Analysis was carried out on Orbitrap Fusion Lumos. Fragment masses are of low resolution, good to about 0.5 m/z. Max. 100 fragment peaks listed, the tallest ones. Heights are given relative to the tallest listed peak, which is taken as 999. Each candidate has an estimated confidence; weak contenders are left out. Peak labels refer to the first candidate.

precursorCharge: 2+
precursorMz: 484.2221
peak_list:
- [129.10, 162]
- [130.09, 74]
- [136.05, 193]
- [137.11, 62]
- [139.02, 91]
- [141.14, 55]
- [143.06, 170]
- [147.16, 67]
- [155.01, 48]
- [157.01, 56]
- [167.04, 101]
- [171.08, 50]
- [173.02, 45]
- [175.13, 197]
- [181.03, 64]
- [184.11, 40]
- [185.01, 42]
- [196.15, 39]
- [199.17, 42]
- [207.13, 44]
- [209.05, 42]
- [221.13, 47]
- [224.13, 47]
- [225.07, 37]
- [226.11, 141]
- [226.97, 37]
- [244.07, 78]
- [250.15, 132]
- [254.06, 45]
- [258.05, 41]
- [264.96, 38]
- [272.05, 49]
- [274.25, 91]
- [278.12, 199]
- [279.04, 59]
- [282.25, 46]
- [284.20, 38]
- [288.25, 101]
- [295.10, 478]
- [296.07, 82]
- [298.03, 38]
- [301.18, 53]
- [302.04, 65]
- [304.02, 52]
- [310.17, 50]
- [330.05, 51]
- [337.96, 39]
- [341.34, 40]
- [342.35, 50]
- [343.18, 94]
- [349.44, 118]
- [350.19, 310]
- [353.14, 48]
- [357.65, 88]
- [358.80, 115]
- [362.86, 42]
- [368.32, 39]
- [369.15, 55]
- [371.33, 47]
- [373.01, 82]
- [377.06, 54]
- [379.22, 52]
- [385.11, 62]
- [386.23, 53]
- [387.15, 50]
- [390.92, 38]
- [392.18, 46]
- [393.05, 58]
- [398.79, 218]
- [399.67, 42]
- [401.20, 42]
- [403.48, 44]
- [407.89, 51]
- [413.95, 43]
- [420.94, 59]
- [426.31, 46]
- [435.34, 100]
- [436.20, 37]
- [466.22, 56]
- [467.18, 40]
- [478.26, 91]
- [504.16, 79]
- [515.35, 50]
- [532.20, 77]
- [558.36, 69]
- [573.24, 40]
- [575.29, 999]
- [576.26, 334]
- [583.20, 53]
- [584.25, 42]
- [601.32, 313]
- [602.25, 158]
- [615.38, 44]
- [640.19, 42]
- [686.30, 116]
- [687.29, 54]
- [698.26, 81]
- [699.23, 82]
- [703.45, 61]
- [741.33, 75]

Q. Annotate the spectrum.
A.
ion	m/z
y1 +R	175.13
y2 +V	274.25
y4 +GF	478.26
y5 +P	575.29
y5^2+	288.25
y6 +Q	703.45
b2 +S[Phospho]P	264.96
b3 +Q	393.05
y6-NH3	686.30
b2-H3PO4	167.04
b3-H3PO4	295.10
b4-H3PO4	392.18
precursor-H3PO4^2+	435.34
y5 13C	576.26
y6-NH3 13C	687.29

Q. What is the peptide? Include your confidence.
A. S[Phospho]PQPGFVR
Posterior probability: 0.99
Runners-up: none found

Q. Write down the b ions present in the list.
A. b2 and b3.

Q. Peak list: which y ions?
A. y1, y2, y4, y5 and y6.

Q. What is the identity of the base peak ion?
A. It is y5 at m/z 575.29: the last 5 residues (PGFVR), charge 1+.

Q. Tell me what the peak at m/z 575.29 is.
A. m/z 575.29, ion y5, the last 5 residues (PGFVR), charge 1+.